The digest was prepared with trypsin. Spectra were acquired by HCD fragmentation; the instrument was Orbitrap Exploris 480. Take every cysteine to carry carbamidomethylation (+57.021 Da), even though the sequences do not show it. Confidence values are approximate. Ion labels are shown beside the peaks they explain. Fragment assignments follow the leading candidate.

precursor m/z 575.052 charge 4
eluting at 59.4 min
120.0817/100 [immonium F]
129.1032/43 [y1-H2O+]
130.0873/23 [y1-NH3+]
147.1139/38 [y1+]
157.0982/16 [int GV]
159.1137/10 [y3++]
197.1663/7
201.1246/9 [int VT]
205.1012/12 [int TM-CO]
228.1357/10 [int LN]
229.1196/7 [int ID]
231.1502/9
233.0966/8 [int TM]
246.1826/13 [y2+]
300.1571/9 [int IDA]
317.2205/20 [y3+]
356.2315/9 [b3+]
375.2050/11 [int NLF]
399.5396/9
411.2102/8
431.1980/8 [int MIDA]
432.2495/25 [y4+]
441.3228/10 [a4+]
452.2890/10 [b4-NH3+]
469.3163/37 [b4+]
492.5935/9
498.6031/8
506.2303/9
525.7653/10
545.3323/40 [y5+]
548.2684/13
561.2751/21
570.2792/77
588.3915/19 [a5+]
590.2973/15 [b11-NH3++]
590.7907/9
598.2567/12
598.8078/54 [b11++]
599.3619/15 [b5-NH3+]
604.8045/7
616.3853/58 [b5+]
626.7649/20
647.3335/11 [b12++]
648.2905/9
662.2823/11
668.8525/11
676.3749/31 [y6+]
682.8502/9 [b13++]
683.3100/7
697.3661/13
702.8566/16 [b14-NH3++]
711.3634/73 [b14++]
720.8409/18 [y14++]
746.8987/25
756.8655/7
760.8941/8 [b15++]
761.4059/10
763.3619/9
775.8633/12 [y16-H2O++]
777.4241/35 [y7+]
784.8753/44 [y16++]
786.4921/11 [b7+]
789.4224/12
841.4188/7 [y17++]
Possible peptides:
  KLNLFIGASVDPAGVTMIDAVK and a calcium ion in place of two protons (+37.947 Da), position not fixed by the fragments | 90%
Precursor neutral mass: 2296.179 Da